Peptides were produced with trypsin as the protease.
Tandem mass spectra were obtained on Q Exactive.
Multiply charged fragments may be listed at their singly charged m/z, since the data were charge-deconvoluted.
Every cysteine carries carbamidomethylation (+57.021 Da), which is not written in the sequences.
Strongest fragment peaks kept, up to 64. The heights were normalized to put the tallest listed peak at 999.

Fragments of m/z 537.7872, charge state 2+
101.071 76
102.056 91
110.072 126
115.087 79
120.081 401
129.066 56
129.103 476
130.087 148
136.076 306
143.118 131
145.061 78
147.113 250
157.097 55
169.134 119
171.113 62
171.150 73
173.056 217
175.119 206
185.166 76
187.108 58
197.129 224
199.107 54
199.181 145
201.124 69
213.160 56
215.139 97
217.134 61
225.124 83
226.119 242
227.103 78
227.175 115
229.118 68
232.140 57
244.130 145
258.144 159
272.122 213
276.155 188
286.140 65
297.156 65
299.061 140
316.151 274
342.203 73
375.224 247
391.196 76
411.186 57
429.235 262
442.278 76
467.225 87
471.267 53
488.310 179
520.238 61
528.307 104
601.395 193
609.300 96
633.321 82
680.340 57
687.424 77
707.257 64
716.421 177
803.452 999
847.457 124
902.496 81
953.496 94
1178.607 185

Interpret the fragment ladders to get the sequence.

Precursor: m/z 537.7872; charge: 2+; neutral mass: 1073.560 Da.

From the C-terminus, the y series, with water plus one proton (19.018) as its origin:
y1 147.113: +128.095 = K
y2 276.155: +129.042 = E
y3 375.224: +99.069 = V
y4 488.310: +113.086 = L/I
y5 601.395: +113.085 = L/I
y6 716.421: +115.026 = D
y7 803.452: +87.031 = S
Remaining mass between the last y ion and MH+: 271.12 = a gap, perhaps D + R

From the N-terminus, the b series, with one proton (1.007) as its origin:
b2 173.056: +172.049 = a gap, perhaps D + G
b3 272.122: +99.066 = V

Putting the steps together: (172.049 Da)VSDLLVEK. This is not a full sequence. Leu and Ile weigh the same, so both are written L.

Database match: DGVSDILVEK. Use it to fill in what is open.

DG accounts for the 172.049 gap (calc. 172.048).
Calculated mass 1073.560 Da; observed 1073.560 Da.

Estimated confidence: 0.99
Annotated peaks: y7 = 803.452, y1-18 = 129.103, int. SDI = 316.151, int. SDIL = 429.235, y1 = 147.113, y3 = 375.224, b2 = 173.056, b3 = 272.122, y5 = 601.395, y2 = 276.155, y4 = 488.310, y6 = 716.421, y2-18 = 258.144, y1-17 = 130.087, a3 = 244.130, immonium E = 102.056, a2 = 145.061, int. DIL = 342.203, y9-18(2+) = 471.267